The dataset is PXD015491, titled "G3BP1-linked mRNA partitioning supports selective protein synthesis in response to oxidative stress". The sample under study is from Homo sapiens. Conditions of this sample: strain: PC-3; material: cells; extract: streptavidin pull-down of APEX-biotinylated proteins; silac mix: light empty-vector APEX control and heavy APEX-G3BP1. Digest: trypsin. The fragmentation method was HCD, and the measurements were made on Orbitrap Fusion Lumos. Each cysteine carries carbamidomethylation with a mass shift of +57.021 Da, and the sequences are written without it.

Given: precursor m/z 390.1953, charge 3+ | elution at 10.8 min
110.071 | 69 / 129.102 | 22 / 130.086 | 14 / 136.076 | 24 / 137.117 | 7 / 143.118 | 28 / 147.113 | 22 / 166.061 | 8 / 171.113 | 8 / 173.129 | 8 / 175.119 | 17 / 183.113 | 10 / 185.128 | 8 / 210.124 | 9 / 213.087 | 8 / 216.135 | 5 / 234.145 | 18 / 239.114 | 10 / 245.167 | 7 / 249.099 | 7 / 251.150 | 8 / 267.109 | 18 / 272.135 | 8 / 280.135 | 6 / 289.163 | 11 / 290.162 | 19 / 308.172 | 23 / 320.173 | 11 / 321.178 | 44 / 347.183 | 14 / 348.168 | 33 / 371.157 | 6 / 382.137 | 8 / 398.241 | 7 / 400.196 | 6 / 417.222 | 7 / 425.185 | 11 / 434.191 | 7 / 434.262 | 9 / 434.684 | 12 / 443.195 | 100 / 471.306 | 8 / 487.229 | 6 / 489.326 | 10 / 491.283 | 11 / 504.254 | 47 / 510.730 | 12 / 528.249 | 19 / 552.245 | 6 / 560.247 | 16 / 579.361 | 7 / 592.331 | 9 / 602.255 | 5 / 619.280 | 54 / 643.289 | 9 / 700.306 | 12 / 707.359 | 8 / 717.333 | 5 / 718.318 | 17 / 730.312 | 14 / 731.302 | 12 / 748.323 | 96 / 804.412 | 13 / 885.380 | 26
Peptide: LGIHEDSQNR
Probability correct: 99%
Other contenders: none close
PTMs: none
Monoisotopic mass: 1167.5632 Da
Share of listed intensity explained: 57%
Bond coverage: 9 of 9
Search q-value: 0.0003
Protein match: Heat shock protein HSP 90-alpha (HSP90AA1, P07900)
Position in protein: 447-456
Taxon: Homo sapiens
Marked peaks:
m/z 443.195: y7++
m/z 748.323: y6
m/z 110.071: immonium H
m/z 619.280: y5
m/z 504.254: y4
m/z 143.118: a2
m/z 885.380: y7
m/z 308.172: internal-GIH
m/z 528.249: y9++
m/z 267.109: internal-HE
m/z 175.119: y1
m/z 730.312: y6-H2O
m/z 731.302: y6-NH3
m/z 434.684: y7-NH3++
m/z 289.163: y2
m/z 239.114: internal-HE-CO
m/z 272.135: y2-NH3
m/z 251.150: internal-IH
m/z 382.137: internal-HED
m/z 171.113: b2
m/z 417.222: y3
m/z 434.191: y7-H2O++
m/z 249.099: internal-HE-H2O
m/z 487.229: y4-NH3
m/z 400.196: y3-NH3
m/z 602.255: y5-NH3